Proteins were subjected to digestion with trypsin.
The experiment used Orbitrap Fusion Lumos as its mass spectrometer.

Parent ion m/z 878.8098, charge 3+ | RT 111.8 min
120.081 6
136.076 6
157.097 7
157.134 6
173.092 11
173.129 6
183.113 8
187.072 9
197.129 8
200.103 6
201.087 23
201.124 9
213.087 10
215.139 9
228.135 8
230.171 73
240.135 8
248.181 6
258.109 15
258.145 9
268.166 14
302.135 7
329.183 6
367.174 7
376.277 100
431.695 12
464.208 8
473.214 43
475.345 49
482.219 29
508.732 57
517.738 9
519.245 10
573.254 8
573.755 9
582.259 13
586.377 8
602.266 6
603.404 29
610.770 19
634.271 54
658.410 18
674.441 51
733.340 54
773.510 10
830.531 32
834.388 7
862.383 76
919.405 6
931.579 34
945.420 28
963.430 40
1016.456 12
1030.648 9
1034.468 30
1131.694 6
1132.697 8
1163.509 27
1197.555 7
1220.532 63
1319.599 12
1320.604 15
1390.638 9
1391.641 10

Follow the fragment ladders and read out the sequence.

At charge 3+, a precursor m/z of 878.8098 gives a neutral mass of 2633.408 Da.

Take water plus a proton (19.018) as the start and read the y series from the C-terminus:
y1 376.277: +357.259 = K(+229.16)
y2 475.345: +99.068 = V
y3 603.404: +128.059 = Q
y4 674.441: +71.037 = A
y5 773.510: +99.069 = V
y6 830.531: +57.021 = G
y7 931.579: +101.048 = T
y8 1030.648: +99.069 = V
y9 1131.694: +101.046 = T
Beyond the last y ion, up to the whole peptide (MH+): 1502.72 = a gap of unknown composition

b series, reading in from the N-terminus, initial value a proton (1.007):
b2 519.245: +518.238 = a gap that may be C(+57.02) + E, after taking off the terminal +229.16 (this step gives no order)
b3 634.271: +115.026 = D
b4 733.340: +99.069 = V
b5 862.383: +129.043 = E
b6 963.430: +101.047 = T
b7 1034.468: +71.038 = A
b8 1163.509: +129.041 = E
b9 1220.532: +57.023 = G
b10 1319.599: +99.067 = V
b11 1390.638: +71.039 = A

The complement of y 1131.694 lies 113.09 from b 1390.638: L/I

What the steps support is [518.238 Da]DVETAEGVALTVTGVAQVK(+229.16); they leave the rest open. L = Leu or Ile.

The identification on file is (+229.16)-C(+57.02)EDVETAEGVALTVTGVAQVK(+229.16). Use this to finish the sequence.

(+229.16)-C(+57.02)E weighs 518.236, for the gap of 518.238.
Calculated mass 2633.399 Da; observed 2633.408 Da.

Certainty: 0.99
Interpreted peaks:
- 376.277: y1
- 862.383: b5
- 230.171: cleaved tag
- 1220.532: b9
- 634.271: b3
- 733.340: b4
- 674.441: y4
- 475.345: y2
- 963.430: b6
- 931.579: y7
- 830.531: y6
- 1034.468: b7
- 603.404: y3
- 945.420: b6-H2O
- 1163.509: b8
- 201.087: internal AE
- 658.410: y11(2+)
- 1320.604: b10+i
- 258.109: internal AEG
- 1016.456: b7-H2O
- 1319.599: b10
- 173.092: internal TA
- 773.510: y5
- 1391.641: b11+i
- 519.245: b2
- 187.072: internal EG
- 1390.638: b11
- 258.145: internal VTG
- 201.124: internal TV
- 1030.648: y8
- 215.139: internal LT
- 586.377: y3-NH3
- 240.135: internal VTG-H2O
- 228.135: internal QV
- 183.113: internal TV-H2O
- 1132.697: y9+i
- 197.129: internal LT-H2O
- 157.097: internal GV
- 834.388: a5
- 302.135: internal ETA
- 1131.694: y9
- 329.183: internal TGVA
- 200.103: internal AQ
- 173.129: internal TV-CO